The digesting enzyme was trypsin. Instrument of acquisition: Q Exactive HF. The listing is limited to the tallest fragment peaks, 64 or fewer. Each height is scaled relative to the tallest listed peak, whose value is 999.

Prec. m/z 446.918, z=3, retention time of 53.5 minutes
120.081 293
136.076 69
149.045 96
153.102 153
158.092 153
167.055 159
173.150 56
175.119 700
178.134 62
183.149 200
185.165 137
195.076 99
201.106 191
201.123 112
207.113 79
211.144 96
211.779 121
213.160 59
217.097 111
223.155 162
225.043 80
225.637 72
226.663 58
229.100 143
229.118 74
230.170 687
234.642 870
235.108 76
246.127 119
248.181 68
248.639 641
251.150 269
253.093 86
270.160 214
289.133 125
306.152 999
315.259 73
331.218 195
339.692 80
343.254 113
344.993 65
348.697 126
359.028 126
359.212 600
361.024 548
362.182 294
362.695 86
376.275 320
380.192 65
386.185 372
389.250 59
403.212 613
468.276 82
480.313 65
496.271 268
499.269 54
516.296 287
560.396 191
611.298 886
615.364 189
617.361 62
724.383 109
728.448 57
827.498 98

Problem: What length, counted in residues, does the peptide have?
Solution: A total of 9 residues.

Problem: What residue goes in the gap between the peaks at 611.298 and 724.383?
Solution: Between the peaks lies a gap of 113.085, matching leucine or isoleucine (L/I), for which the residue mass is 113.084.

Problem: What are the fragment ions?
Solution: [(175.119, "y1"), (403.212, "y3"), (516.296, "y4"), (615.364, "y5"), (728.448, "y6"), (359.212, "b1"), (496.271, "b2"), (248.639, "b2²⁺"), (611.298, "b3"), (306.152, "b3²⁺"), (724.383, "b4"), (362.695, "b4²⁺"), (158.092, "y1-NH3"), (289.133, "y2-NH3"), (386.185, "y3-NH3"), (499.269, "y4-NH3"), (331.218, "a1"), (468.276, "a2"), (183.149, "int(LP-CO)"), (185.165, "int(LV-CO)"), (201.106, "int(PM-CO)"), (201.123, "int(DL-CO)"), (211.144, "int(LP)"), (213.160, "int(LV)"), (229.100, "int(PM)"), (229.118, "int(DL)"), (253.093, "int(HD)"), (230.170, "tag ion")]

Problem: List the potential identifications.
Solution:
1) [TMT6plex]-EHDLVLPMR [99%]

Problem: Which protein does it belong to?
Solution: Fatty acid synthase (Fasn, P19096), residues 2163 to 2171.

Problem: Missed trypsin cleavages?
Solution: None.

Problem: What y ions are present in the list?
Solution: y1, y3, y4, y5 and y6.